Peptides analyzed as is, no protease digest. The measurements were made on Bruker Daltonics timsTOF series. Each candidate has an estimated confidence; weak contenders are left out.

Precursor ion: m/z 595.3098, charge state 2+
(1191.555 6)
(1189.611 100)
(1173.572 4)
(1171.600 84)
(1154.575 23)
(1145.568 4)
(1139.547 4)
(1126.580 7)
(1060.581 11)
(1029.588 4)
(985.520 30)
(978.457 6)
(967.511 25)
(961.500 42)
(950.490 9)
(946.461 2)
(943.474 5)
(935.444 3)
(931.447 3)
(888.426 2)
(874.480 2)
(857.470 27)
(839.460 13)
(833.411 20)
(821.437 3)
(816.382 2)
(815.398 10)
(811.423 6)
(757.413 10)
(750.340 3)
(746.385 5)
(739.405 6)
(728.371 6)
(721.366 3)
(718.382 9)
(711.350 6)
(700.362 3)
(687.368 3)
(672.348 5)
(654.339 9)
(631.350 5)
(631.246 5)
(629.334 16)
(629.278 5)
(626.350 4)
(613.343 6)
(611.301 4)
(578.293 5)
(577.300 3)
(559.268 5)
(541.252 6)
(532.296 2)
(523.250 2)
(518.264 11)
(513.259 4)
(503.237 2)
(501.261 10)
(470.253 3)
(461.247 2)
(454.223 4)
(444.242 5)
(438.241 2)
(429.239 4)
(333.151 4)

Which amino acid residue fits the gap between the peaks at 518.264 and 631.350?
The match is leucine or isoleucine (L/I): gap 113.086, residue mass 113.084.

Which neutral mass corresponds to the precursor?
1188.605 Da [(m/z − 1.00728) × 2].

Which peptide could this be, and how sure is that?
EVKDSLGKQW [99%]

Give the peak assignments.
  333.151 y2
  429.239 b8++
  444.242 internal-KDSL
  454.223 b4-H2O
  461.247 y3
  518.264 y4
  541.252 b5-H2O
  559.268 b5
  631.350 y5
  654.339 b6-H2O
  672.348 b6
  700.362 y6-H2O
  711.350 b7-H2O
  718.382 y6
  815.398 y7-H2O
  816.382 y7-NH3
  833.411 y7
  839.460 b8-H2O
  857.470 b8
  943.474 y8-H2O
  961.500 y8
  967.511 b9-H2O
  985.520 b9
  1060.581 y9
  1189.611 parent

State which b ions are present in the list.
b5, b6, b8 and b9.

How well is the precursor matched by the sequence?
The deviation from the calculated m/z of 595.3142 is -7.4 ppm.

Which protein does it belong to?
Nucleolar transcription factor 1 (UBTF, P17480), residues 225 to 234.